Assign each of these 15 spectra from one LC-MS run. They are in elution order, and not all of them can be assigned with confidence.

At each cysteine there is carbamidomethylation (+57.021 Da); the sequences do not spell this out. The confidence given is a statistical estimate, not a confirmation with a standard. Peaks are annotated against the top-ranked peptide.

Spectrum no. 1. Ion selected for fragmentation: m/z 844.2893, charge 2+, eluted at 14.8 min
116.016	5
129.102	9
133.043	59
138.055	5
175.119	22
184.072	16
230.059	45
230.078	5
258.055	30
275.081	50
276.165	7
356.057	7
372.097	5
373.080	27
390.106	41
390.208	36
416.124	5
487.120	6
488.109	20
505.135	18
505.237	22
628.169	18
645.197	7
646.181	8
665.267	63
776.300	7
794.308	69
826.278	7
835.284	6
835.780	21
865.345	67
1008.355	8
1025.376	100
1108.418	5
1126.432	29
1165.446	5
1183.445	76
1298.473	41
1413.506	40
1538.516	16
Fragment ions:
* 175.119 = y1
* 276.165 = y2
* 390.208 = y3
* 505.237 = y4
* 665.267 = y5
* 794.308 = y6
* 865.345 = y7
* 1025.376 = y8
* 1126.432 = y9
* 1183.445 = y10
* 1298.473 = y11
* 1413.506 = y12
* 275.081 = b2
* 390.106 = b3
* 505.135 = b4
* 776.300 = y6-H2O
* 1008.355 = y8-NH3
* 1108.418 = y9-H2O
* 258.055 = b2-NH3
* 372.097 = b3-H2O
* 373.080 = b3-NH3
* 487.120 = b4-H2O
* 488.109 = b4-NH3
* 645.197 = b6-H2O
* 646.181 = b6-NH3
* 133.043 = a1
* 835.284 = parent-H2O 2+
* 835.780 = parent-NH3 2+
* 230.078 = internal-ND
Proposed sequence: CNDDGTCAECDNTR
Match confidence: 0.99
Monoisotopic mass: 1686.5668 Da
Backbone bonds with an ion: 12 of 13
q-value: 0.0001
Precursor neutral mass: 1686.564 Da

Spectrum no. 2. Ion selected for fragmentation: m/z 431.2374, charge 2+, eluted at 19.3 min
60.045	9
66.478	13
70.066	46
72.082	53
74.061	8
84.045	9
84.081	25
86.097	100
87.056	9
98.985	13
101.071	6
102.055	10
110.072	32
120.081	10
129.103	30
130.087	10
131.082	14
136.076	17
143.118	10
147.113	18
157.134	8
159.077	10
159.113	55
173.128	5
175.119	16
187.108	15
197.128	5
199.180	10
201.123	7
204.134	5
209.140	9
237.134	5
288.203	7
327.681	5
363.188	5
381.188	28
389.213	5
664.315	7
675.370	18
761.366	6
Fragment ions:
* 147.113 = y1
* 159.077 = b2
* 129.103 = y1-H2O
* 130.087 = y1-NH3
* 60.045 = a1
* 131.082 = a2
* 84.045 = immonium E-H2O
* 84.081 = immonium K-NH3
* 86.097 = immonium L/I
* 87.056 = immonium N
* 102.055 = immonium E
Proposed sequence: SANEIISK
Match confidence: 0.55
Other possibilities: none of these - 0.45
Precursor neutral mass: 860.460 Da

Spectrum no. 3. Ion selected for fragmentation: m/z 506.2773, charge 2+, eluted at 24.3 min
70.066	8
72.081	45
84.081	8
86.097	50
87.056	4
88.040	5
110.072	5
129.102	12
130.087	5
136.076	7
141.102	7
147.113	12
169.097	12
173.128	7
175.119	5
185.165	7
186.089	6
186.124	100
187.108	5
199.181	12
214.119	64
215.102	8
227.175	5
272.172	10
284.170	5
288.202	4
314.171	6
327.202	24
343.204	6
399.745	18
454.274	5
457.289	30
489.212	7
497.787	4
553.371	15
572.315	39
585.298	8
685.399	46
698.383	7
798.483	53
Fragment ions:
* 147.113 = y1
* 284.170 = y2
* 585.298 = y5
* 698.383 = y6
* 215.102 = b2
* 314.171 = b3
* 129.102 = y1-H2O
* 130.087 = y1-NH3
* 187.108 = a2
* 72.081 = immonium V
* 84.081 = immonium K-NH3
* 86.097 = immonium L/I
* 88.040 = immonium D
* 110.072 = immonium H
Proposed sequence: VDVIVSDHK
Match confidence: 0.99
Monoisotopic mass: 1010.5397 Da
Backbone bonds with an ion: 5 of 8
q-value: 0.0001
Precursor neutral mass: 1010.540 Da

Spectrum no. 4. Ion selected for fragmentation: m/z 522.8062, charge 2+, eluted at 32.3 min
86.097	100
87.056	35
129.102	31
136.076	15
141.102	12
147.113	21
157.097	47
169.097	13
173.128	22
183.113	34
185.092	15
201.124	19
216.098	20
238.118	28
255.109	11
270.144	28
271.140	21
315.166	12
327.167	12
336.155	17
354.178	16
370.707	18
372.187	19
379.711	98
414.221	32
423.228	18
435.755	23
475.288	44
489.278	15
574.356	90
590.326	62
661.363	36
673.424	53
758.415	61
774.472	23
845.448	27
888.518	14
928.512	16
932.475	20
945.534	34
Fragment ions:
* 147.113 = y1
* 475.288 = y4
* 574.356 = y5
* 673.424 = y6
* 774.472 = y7
* 888.518 = y8
* 945.534 = y9
* 157.097 = b2
* 271.140 = b3
* 372.187 = b4
* 435.755 = y8-H2O 2+
* 928.512 = y9-NH3
* 354.178 = b4-H2O
* 129.102 = a2
* 173.128 = internal-TV-CO
* 183.113 = internal-TV-H2O
* 201.124 = internal-TV
* 216.098 = internal-NT
* 315.166 = internal-NTV
* 86.097 = immonium L/I
* 87.056 = immonium N
Proposed sequence: VGNTVVTNIK
Match confidence: 0.99
Monoisotopic mass: 1043.5975 Da
Backbone bonds with an ion: 7 of 9
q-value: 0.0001
Precursor neutral mass: 1043.598 Da

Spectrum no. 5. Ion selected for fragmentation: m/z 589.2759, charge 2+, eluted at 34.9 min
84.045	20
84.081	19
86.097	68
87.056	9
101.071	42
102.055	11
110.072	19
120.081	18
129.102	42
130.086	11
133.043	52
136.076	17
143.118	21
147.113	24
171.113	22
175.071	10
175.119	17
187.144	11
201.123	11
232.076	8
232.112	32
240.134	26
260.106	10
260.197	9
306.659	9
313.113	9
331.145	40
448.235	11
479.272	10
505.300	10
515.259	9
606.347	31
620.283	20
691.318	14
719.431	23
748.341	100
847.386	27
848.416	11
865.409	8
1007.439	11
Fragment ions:
* 175.119 = y1
* 448.235 = y3
* 620.283 = y5
* 691.318 = y6
* 748.341 = y7
* 1007.439 = y9
* 171.113 = b2
* 331.145 = b3
* 143.118 = a2
* 86.097 = immonium L/I
* 133.043 = immonium C(cam)
Proposed sequence: VACVGAGDCLR
Match confidence: 0.99
Monoisotopic mass: 1176.5380 Da
Backbone bonds with an ion: 7 of 10
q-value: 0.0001
Precursor neutral mass: 1176.537 Da

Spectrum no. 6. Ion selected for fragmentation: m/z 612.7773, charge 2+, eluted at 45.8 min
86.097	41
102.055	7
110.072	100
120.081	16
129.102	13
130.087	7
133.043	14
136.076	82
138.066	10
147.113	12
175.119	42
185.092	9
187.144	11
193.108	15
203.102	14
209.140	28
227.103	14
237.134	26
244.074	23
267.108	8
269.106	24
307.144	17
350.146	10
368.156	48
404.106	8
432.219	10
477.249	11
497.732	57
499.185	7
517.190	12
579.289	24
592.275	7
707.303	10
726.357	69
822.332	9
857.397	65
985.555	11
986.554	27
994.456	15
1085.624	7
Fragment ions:
* 175.119 = y1
* 432.219 = y4
* 579.289 = y5
* 726.357 = y6
* 857.397 = y7
* 994.456 = y8
* 497.732 = y8 2+
* 368.156 = b3
* 350.146 = b3-H2O
* 203.102 = a2
* 267.108 = internal-EH
* 269.106 = internal-HM
* 102.055 = immonium E
* 110.072 = immonium H
* 120.081 = immonium F
Proposed sequence: TEHMFFAADR
Match confidence: 0.99
Monoisotopic mass: 1223.5393 Da
Backbone bonds with an ion: 6 of 9
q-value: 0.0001
Precursor neutral mass: 1223.540 Da

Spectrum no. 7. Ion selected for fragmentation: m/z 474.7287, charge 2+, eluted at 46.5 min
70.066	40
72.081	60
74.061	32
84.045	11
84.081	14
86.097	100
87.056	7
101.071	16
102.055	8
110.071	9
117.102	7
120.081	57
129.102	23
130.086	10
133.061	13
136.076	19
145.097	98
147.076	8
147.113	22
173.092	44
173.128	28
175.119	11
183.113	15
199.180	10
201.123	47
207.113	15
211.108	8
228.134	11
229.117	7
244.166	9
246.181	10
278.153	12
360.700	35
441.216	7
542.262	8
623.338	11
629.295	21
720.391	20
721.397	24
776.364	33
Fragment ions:
* 147.113 = y1
* 278.153 = y2
* 441.216 = y3
* 542.262 = y4
* 629.295 = y5
* 776.364 = y6
* 173.092 = b2
* 129.102 = y1-H2O
* 130.086 = y1-NH3
* 74.061 = a1
* 145.097 = a2
* 84.081 = immonium K-NH3
* 120.081 = immonium F
* 136.076 = immonium Y
Proposed sequence: TAFSTYMK
Match confidence: 0.99
Monoisotopic mass: 947.4423 Da
Backbone bonds with an ion: 6 of 7
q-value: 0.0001
Precursor neutral mass: 947.443 Da

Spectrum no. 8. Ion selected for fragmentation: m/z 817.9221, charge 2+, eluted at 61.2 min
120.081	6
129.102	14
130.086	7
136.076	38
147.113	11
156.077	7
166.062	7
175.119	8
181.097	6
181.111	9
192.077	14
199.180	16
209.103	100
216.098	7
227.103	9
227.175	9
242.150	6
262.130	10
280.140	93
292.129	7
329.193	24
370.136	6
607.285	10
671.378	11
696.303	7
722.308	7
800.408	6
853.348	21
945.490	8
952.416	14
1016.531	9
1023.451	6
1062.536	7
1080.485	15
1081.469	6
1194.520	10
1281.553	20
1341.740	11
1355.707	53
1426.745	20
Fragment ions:
* 147.113 = y1
* 945.490 = y8
* 1016.531 = y9
* 1355.707 = y12
* 1426.745 = y13
* 209.103 = b2
* 280.140 = b3
* 129.102 = y1-H2O
* 130.086 = y1-NH3
* 262.130 = b3-H2O
* 181.111 = a2
* 227.103 = internal-PE
* 242.150 = internal-QL
Proposed sequence: AHAPELAEQLVEAEK
Match confidence: 0.90
Monoisotopic mass: 1633.8312 Da
Backbone bonds with an ion: 5 of 14
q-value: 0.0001
Precursor neutral mass: 1633.830 Da

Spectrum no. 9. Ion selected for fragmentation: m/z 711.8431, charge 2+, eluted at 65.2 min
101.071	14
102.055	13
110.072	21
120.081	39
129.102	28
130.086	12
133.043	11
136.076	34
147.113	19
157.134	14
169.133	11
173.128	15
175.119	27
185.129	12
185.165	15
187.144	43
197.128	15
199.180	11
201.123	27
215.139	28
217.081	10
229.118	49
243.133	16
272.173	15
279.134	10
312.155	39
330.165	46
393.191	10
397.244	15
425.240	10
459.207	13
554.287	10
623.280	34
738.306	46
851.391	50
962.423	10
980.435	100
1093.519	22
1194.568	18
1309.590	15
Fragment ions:
* 175.119 = y1
* 393.191 = y3
* 623.280 = y5
* 738.306 = y6
* 851.391 = y7
* 980.435 = y8
* 1093.519 = y9
* 1194.568 = y10
* 1309.590 = y11
* 229.118 = b2
* 330.165 = b3
* 962.423 = y8-H2O
* 312.155 = b3-H2O
* 425.240 = b4-H2O
* 554.287 = b5-H2O
* 201.123 = a2
* 187.144 = internal-TI-CO
* 197.128 = internal-TI-H2O
* 215.139 = internal-TI
* 217.081 = internal-DT
* 243.133 = internal-IE
* 459.207 = internal-DTIE
* 102.055 = immonium E
Proposed sequence: IDTIEIDTESMR
Match confidence: 0.99
Monoisotopic mass: 1421.6708 Da
Backbone bonds with an ion: 9 of 11
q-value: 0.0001
Precursor neutral mass: 1421.672 Da

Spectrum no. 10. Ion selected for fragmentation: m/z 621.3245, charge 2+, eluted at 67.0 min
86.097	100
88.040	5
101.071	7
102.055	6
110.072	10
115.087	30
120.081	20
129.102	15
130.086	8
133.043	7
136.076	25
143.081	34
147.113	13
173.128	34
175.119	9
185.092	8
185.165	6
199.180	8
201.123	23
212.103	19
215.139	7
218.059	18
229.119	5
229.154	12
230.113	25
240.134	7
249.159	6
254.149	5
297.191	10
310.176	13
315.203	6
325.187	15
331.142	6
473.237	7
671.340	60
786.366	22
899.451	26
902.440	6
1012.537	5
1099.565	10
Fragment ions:
* 147.113 = y1
* 310.176 = y2
* 473.237 = y3
* 671.340 = y5
* 786.366 = y6
* 899.451 = y7
* 1012.537 = y8
* 1099.565 = y9
* 143.081 = b2
* 230.113 = b3
* 129.102 = y1-H2O
* 130.086 = y1-NH3
* 212.103 = b3-H2O
* 325.187 = b4-H2O
* 115.087 = a2
* 173.128 = internal-SL-CO
* 201.123 = internal-SL
* 229.119 = internal-LD
* 86.097 = immonium L/I
* 88.040 = immonium D
* 136.076 = immonium Y
Proposed sequence: AASLLDPTYYK
Match confidence: 0.99
Monoisotopic mass: 1240.6340 Da
Backbone bonds with an ion: 8 of 10
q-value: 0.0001
Precursor neutral mass: 1240.634 Da

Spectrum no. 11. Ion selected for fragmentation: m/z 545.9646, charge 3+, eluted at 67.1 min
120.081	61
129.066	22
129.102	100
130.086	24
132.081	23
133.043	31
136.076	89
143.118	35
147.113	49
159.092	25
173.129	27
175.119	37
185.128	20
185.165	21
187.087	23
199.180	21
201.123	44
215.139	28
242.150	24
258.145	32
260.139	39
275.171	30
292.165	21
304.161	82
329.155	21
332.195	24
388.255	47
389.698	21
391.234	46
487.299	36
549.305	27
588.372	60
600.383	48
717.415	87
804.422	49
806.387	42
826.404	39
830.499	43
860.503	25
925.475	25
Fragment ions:
* 147.113 = y1
* 275.171 = y2
* 388.255 = y3
* 588.372 = y5
* 717.415 = y6
* 830.499 = y7
* 292.165 = b2
* 391.234 = b3
* 549.305 = b5
* 806.387 = b7
* 129.102 = y1-H2O
* 130.086 = y1-NH3
* 258.145 = y2-NH3
* 133.043 = immonium C(cam)
* 136.076 = immonium Y
Proposed sequence: YKVTGPCIESILQK
Match confidence: 0.99
Monoisotopic mass: 1634.8702 Da
Backbone bonds with an ion: 9 of 13
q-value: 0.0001
Precursor neutral mass: 1634.872 Da

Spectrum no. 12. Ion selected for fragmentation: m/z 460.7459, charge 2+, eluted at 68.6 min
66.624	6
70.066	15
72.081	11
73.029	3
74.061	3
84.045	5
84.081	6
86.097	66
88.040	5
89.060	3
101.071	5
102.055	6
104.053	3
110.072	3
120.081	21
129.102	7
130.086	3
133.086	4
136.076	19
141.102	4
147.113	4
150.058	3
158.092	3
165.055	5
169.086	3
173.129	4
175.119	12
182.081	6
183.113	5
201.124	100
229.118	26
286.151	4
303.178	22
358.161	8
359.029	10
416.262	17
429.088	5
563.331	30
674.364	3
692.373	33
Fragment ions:
* 175.119 = y1
* 303.178 = y3
* 416.262 = y4
* 563.331 = y5
* 692.373 = y6
* 229.118 = b2
* 358.161 = b3
* 158.092 = y1-NH3
* 286.151 = y3-NH3
* 674.364 = y6-H2O
* 88.040 = a1
* 201.124 = a2
* 84.045 = immonium E-H2O
* 86.097 = immonium L/I
* 102.055 = immonium E
* 120.081 = immonium F
Proposed sequence: DLEFLGAR
Match confidence: 0.99
Monoisotopic mass: 919.4763 Da
Backbone bonds with an ion: 5 of 7
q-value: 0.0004
Precursor neutral mass: 919.477 Da

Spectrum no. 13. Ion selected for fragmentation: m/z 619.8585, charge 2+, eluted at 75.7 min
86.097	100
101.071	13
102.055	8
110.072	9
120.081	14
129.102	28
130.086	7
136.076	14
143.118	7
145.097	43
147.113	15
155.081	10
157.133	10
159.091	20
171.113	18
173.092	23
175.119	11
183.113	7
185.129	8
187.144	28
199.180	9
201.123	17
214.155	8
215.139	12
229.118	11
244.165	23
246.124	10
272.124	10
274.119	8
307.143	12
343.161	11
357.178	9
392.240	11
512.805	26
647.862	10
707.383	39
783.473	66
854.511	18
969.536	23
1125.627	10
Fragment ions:
* 175.119 = y1
* 783.473 = y7
* 392.240 = y7 2+
* 854.511 = y8
* 969.536 = y9
* 1125.627 = y11
* 171.113 = b2
* 143.118 = a2
* 272.124 = internal-GVD
* 343.161 = internal-GVDA
* 86.097 = immonium L/I
Proposed sequence: IGVDAPALDVIR
Match confidence: 0.99
Monoisotopic mass: 1237.7030 Da
Backbone bonds with an ion: 6 of 11
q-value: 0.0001
Precursor neutral mass: 1237.702 Da

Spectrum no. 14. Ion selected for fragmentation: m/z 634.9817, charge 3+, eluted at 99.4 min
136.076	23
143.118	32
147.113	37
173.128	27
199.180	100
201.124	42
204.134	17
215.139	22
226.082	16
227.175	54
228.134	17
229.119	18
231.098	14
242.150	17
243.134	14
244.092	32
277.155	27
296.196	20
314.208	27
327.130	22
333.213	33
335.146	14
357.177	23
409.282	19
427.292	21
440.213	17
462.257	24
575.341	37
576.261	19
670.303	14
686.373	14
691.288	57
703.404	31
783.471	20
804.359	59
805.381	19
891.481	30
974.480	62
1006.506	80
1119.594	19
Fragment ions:
* 147.113 = y1
* 204.134 = y2
* 576.261 = y5
* 691.288 = y6
* 974.480 = y9
* 244.092 = b2
* 226.082 = b2-H2O
* 327.130 = b3-H2O
* 440.213 = b4-H2O
* 670.303 = b6-H2O
Proposed sequence: ENTITELQGLLDDQEGK
Match confidence: 0.90
Monoisotopic mass: 1901.9218 Da
Backbone bonds with an ion: 6 of 16
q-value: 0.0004
Precursor neutral mass: 1901.923 Da

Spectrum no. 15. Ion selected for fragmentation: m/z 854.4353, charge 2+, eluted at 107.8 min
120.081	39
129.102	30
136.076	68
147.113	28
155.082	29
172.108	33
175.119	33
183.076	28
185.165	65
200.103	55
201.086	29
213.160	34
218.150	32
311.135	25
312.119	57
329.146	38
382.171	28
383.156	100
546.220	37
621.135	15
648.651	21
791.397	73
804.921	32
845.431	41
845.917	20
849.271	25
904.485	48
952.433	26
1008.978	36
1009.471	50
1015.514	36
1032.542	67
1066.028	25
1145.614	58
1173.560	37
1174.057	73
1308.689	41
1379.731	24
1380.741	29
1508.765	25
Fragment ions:
* 147.113 = y1
* 218.150 = y2
* 791.397 = y7
* 904.485 = y8
* 1032.542 = y9
* 1145.614 = y10
* 1308.689 = y11
* 1379.731 = y12
* 1508.765 = y13
* 200.103 = b2
* 329.146 = b3
* 129.102 = y1-H2O
* 1015.514 = y9-NH3
* 183.076 = b2-NH3
* 311.135 = b3-H2O
* 312.119 = b3-NH3
* 382.171 = b4-H2O
* 383.156 = b4-NH3
* 546.220 = b5-NH3
* 172.108 = a2
* 845.431 = parent-H2O 2+
* 845.917 = parent-NH3 2+
* 201.086 = internal-AE
* 136.076 = immonium Y
* 1380.741 = y12 isotope
Proposed sequence: QAEAYIQIAEEMLAK
Match confidence: 0.99
Monoisotopic mass: 1706.8549 Da
Backbone bonds with an ion: 9 of 14
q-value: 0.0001
Precursor neutral mass: 1706.856 Da

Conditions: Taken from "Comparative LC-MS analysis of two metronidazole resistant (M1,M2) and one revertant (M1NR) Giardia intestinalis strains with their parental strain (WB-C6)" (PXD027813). The biological material was derived from Giardia lamblia ATCC 50803. Proteomic comparison of two UV-mutagenesis-derived, in vitro selected metronidazole-resistant Giardia intestinalis lines (M1, M2) and a spontaneous sensitive revertant (M1NR) with their parental line WB-C6, to find changes underlying metronidazole resistance. Four replicates per line were grown without metronidazole; M1 was also grown with 20 µM metronidazole. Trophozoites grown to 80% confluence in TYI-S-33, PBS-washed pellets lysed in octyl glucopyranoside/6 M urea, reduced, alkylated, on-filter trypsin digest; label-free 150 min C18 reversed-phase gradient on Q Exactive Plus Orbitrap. Conditions of this sample: material: trophozoite cells; medium: TYI-S-33; strain: WB-C6; genotype: parental, metronidazole sensitive. The proteins had been digested by trypsin. Spectra were recorded on Q Exactive Plus using HCD fragmentation.